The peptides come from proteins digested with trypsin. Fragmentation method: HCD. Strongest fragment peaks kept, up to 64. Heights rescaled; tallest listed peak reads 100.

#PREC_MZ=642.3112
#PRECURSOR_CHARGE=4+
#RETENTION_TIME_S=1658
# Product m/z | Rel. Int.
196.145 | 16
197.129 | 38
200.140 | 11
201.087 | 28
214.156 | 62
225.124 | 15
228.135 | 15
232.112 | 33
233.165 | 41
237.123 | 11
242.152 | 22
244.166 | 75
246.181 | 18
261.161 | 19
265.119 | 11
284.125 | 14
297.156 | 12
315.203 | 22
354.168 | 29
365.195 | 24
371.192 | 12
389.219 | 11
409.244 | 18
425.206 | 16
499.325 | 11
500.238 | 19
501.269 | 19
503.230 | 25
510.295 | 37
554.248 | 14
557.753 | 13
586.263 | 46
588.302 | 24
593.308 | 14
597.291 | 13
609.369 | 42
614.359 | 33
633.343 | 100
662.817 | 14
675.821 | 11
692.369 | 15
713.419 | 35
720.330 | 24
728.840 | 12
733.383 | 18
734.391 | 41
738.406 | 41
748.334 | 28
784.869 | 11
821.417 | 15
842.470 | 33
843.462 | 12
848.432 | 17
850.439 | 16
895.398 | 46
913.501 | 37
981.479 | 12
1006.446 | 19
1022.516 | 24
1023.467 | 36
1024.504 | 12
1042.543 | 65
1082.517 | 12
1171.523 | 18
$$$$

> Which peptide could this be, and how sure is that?
VQHLDVEKDEMDQNFEVTYVK (confident, 99%)

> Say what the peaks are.
246.181: y2 | 409.244: y3 | 510.295: y4 | 609.369: y5 | 738.406: y6 | 228.135: b2 | 365.195: b3 | 593.308: b5 | 297.156: b5++ | 692.369: b6 | 821.417: b7 | 597.291: b10++ | 662.817: b11++ | 720.330: b12++ | 200.140: a2
Further peaks fit a co-eluting peptide: QIEAEVDALAPK (2+, m/z 642.35): 242.152: b2 | 244.166: y2 | 315.203: y3 | 371.192: b3 | 499.325: y5 | 713.419: y7 | 842.470: y8 | 913.501: y9 | 1042.543: y10